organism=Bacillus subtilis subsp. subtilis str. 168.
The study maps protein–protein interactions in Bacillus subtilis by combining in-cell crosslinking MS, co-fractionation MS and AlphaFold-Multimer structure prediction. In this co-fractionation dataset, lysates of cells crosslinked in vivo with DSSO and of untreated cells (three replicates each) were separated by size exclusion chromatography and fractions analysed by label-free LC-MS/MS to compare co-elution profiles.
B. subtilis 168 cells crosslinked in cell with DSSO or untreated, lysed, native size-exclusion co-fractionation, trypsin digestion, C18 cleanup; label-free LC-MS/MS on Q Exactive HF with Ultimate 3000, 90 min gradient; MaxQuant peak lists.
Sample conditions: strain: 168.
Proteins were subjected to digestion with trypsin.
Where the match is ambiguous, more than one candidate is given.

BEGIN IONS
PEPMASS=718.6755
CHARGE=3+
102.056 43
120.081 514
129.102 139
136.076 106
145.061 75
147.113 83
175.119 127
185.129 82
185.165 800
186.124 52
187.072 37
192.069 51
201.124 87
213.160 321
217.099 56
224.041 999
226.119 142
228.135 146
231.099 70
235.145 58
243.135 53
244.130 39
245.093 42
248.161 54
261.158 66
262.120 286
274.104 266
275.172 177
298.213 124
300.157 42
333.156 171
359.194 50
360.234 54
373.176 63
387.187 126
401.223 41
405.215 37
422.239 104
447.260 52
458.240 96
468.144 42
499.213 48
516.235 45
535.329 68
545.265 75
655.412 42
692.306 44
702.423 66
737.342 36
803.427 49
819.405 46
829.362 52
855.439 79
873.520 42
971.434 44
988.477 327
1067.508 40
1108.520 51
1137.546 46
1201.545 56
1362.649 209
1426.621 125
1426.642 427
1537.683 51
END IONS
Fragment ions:
immonium E: 102.056
y1: 175.119
a2: 185.165
b2: 213.160
int(SGE): 274.104
int(GEI): 300.157
int(LSGE): 387.187
y4: 458.240
int(PQTGD): 499.213
y5: 545.265
y6: 692.306
y7: 829.362
y18++: 971.434
y13-CH4SO: 1362.649
y13: 1426.642
y14-H2O: 1537.683
Potential peptides:
1) VLSGEIEPQTGDVHM[Oxidation]SPGER, 0.90
Modified residues: oxidation on M15; Chemical formula: C89H144N26O34S; Explained intensity: 34%; Bonds covered: 7 of 19; From protein: Uncharacterized ABC transporter ATP-binding protein YkpA (ykpA, O31716); Protein's organism: Bacillus subtilis; Neutral mass: 2153.005 Da